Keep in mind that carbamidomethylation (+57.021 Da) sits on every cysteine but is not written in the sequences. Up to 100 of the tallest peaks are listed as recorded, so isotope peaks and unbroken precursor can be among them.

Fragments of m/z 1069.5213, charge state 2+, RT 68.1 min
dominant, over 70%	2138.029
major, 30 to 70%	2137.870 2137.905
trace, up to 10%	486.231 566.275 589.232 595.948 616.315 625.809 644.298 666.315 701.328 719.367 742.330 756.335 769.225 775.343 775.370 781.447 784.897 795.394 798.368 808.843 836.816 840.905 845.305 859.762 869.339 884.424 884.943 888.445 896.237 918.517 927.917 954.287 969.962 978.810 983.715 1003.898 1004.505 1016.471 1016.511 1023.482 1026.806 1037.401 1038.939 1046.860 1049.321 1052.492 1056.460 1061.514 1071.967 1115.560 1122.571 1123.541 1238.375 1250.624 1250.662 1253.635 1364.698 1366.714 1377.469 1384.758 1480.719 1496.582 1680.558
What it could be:
- ISQEWGPPQVQLPSADEEK: 0.90
Formula: C94H144N24O33
Monoisotopic mass: 2137.0328 Da
Precursor mass error: -2.2 ppm
Explained intensity: 34%
Precursor neutral mass: 2137.028 Da
Order taken from the database: I1-E4, P8-Q9, P13-K19
Annotated peaks: 2138.029 parent, 644.298 b5, 701.328 b6, 1122.571 b10, 775.343 y7, 840.905 y15 2+, 719.367 y13 2+, 1016.471 y9, 888.445 y8, 1250.624 b11, 798.368 b7, 1023.482 b9, 1115.560 y10

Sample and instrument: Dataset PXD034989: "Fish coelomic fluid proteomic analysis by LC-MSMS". Protein digestion was performed with trypsin. Tandem mass spectra were obtained on timsTOF Pro.